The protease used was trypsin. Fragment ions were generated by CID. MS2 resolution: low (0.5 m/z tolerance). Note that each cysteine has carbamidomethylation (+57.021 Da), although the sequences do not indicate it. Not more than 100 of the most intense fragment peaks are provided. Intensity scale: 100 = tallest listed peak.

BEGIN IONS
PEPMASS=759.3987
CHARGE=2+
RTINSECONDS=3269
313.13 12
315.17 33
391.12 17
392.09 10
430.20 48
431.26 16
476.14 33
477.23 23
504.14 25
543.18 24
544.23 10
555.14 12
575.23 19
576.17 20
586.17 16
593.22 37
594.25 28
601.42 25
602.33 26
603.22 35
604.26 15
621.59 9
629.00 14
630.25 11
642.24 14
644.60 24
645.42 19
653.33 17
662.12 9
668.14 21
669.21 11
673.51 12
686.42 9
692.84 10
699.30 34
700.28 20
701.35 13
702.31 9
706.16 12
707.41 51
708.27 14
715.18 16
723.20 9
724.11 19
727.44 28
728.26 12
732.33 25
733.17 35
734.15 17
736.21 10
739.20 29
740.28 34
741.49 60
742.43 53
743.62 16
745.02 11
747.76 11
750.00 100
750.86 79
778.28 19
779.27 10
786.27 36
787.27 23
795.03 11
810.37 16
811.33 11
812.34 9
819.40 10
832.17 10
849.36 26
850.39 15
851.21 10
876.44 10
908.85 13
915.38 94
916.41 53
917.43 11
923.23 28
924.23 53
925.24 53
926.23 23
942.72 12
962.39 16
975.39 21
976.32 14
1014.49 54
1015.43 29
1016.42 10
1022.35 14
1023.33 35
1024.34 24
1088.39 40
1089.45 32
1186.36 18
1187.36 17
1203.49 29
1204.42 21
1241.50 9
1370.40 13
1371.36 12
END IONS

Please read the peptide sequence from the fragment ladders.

The precursor sits at m/z 759.3987 with charge 2+, so the neutral mass is 1516.783 Da.

y series, reading in from the C-terminus, initial value water plus a proton (19.018):
y 315.17: +296.15 = a gap that this step does not resolve
y 430.20: +115.03 = D
y 543.18: +112.98 = L/I
y 642.24: +99.06 = V
y 699.30: +57.06 = G
y 786.27: +86.97 = S
y 915.38: +129.11 = E
y 1014.49: +99.11 = V
y 1241.50: +227.01 = a mass that would fit A + R, or K/Q + V, or L/I + N
Whole peptide (MH+) minus the last y ion: 276.29 = a mass that would fit E + F, or E + M(+15.99), or L/I + Y

Starting from a proton (1.007), the b series reads from the N-terminus:
b 391.12: +390.11 = a gap that this step does not resolve
b 504.14: +113.02 = L/I
b 603.22: +99.08 = V
b 732.33: +129.11 = E
b 819.40: +87.07 = S
b 975.39: +155.99 = a mass that would fit R, or G + V
b 1088.39: +113.00 = L/I
b 1203.49: +115.10 = D
From: last b ion; to: whole peptide (MH+ - H2O); difference: 296.29 = a gap that this step does not resolve

Across the two ladders, b 391.12 to the complement of y 1241.50: 113.82 = N

These singly charged ions give only part of the sequence: {276.29}NLVESGVLD{296.15}. L = Leu or Ile.

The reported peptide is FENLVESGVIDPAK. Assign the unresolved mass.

276.29 Da is FE, whose residues add up to 276.111.
296.15 Da is PAK, whose residues add up to 296.185.
Whole peptide: calculated 1516.777 Da, measured 1516.783.

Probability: 99%
Matched peaks:
y_3: 315.17
b_3: 391.12
y_4: 430.20
y_4 M+1: 431.26
a_4: 476.14
b_4: 504.14
y_5: 543.18
y_5 M+1: 544.23
a_5: 575.23
b_5-NH3: 586.17
b_5: 603.22
b_5 M+1: 604.26
y_6: 642.24
y_7: 699.30
y_7 M+1: 700.28
b_6-NH3: 715.18
b_6: 732.33
precursor-H2O²⁺: 750.00
y_8: 786.27
y_8 M+1: 787.27
b_7: 819.40
y_9: 915.38
y_9 M+1: 916.41
b_9: 975.39
b_9 M+1: 976.32
y_10: 1014.49
y_10 M+1: 1015.43
b_10: 1088.39
b_10 M+1: 1089.45
b_11: 1203.49
b_11 M+1: 1204.42
y_12: 1241.50